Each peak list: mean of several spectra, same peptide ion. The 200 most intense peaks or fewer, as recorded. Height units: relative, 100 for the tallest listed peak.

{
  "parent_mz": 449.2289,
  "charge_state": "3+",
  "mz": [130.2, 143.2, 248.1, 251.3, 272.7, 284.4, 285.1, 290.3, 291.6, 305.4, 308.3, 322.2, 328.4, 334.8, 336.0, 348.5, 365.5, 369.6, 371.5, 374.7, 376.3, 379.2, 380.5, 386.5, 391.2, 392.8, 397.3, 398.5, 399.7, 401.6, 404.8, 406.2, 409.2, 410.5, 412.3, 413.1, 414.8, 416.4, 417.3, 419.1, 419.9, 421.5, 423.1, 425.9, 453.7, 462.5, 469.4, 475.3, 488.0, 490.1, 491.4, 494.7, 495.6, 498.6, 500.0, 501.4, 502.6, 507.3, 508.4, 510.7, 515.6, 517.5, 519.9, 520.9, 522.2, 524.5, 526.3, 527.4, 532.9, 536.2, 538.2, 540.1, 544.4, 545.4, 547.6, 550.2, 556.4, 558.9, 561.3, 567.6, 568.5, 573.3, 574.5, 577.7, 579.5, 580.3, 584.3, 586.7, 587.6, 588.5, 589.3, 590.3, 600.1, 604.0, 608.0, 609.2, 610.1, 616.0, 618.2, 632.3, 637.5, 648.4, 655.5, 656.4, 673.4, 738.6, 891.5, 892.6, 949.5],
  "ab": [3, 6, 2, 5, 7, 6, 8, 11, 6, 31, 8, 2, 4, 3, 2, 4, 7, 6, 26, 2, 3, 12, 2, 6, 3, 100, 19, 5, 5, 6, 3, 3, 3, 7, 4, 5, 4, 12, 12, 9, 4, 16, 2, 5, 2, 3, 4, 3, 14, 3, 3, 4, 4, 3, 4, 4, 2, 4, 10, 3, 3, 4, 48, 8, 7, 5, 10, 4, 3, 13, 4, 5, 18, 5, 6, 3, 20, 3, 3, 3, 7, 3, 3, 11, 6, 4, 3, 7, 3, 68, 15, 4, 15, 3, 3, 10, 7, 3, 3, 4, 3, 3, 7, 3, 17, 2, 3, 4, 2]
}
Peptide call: GIHFAM[Oxidation]EFLHK
Estimated confidence: 99%
Share of listed intensity explained: 37%
Bonds covered: 6 of 10
Protein: Glutamate synthase [NADH] (glt1, Q9C102)
Protein positions: 1867-1877
Taxon: Schizosaccharomyces pombe
Assignments: 392.8 (y9³⁺ or b7-H2O²⁺), 588.5 (y9²⁺), 519.9 (y8²⁺), 397.3 (y3), 544.4 (y4), 673.4 (y5 or b6), 379.2 (y3-H2O), 526.3 (b5), 508.4 (b5-H2O), 308.3 (b3), 545.4 (y4+i), 891.5 (y7), 949.5 (b8)

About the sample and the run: Biological source: Schizosaccharomyces pombe. Fragmentation by CID. Fragment tolerance: 0.5 m/z.